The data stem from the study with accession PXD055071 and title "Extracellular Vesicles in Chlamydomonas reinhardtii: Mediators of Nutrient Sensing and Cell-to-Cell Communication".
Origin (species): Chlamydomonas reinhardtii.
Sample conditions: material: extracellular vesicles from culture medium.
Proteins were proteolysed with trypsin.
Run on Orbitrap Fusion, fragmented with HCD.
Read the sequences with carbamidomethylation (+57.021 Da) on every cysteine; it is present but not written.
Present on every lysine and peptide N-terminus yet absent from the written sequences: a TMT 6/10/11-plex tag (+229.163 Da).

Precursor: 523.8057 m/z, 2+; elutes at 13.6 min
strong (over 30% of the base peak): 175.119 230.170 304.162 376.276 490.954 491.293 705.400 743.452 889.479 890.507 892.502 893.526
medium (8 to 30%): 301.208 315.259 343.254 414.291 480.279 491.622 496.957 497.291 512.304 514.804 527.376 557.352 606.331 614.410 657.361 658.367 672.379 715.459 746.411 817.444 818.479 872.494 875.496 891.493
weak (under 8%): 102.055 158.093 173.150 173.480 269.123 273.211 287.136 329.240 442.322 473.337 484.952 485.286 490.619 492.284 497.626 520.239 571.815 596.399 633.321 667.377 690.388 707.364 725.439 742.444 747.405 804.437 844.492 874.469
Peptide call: ALLSEER (prob. 99%)
Modified residues: only the fixed ones | Precursor mass error: -0.2 ppm | Bonds covered: 6 of 6 | Protein's organism: Chlamydomonas reinhardtii | Neutral mass: 1045.597 Da
Fragment assignments:
imm. E	102.055
y(1)-NH3	158.093
y(1)	175.119
cleaved tag	230.170
a(1)	273.211
y(2)-NH3	287.136
b(1)	301.208
y(2)	304.162
b(2)	414.291
p-H2O²⁺	514.804
y(4)	520.239
b(3)	527.376
b(4)-H2O	596.399
b(4)	614.410
y(5)	633.321
a(5)	715.459
b(5)-H2O	725.439
b(5)	743.452
y(6)	746.411
b(6)	872.494